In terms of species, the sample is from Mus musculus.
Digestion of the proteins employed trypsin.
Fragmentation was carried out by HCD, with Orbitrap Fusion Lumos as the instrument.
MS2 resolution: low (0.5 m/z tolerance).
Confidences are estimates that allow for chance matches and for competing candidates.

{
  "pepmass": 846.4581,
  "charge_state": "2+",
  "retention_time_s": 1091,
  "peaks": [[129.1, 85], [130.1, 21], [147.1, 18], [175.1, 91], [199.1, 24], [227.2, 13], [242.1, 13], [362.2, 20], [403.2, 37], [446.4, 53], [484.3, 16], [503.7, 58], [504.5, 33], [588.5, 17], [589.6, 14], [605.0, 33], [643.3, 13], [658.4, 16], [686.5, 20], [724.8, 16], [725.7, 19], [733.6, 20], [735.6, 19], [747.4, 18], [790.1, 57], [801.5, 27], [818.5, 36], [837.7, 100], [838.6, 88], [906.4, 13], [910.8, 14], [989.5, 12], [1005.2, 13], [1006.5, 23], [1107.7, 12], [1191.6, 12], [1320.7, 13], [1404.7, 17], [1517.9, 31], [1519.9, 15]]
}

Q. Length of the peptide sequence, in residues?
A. 14 amino acid residues.

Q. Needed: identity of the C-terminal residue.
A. That is arginine (R).

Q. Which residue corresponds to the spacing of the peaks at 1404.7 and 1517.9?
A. For a gap of 113.2, the match is leucine or isoleucine (L/I), with residue mass 113.1.

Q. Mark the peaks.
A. y1 175.1, y5 588.5, y6 735.6, y7^2+ 446.4, y8 1006.5, y8^2+ 503.7, y10^2+ 605.0, y12^2+ 733.6, y13^2+ 790.1, b2 227.2, b4 484.3, b6 686.5, b7 801.5, b10 1191.6, b12 1404.7, b13 1517.9, y8-17 989.5, y11-17 1320.7, a2 199.1, a6 658.4, parent-18^2+ 837.7

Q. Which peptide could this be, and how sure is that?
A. ILKESDDRFSNVIR - 99%

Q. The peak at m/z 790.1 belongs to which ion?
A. At m/z 790.1: y13^2+, corresponding to the last 13 residues (LKESDDRFSNVIR), charge 2+.

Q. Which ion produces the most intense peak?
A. m/z 837.7 is identified as parent-18^2+, representing the whole peptide after loss of water.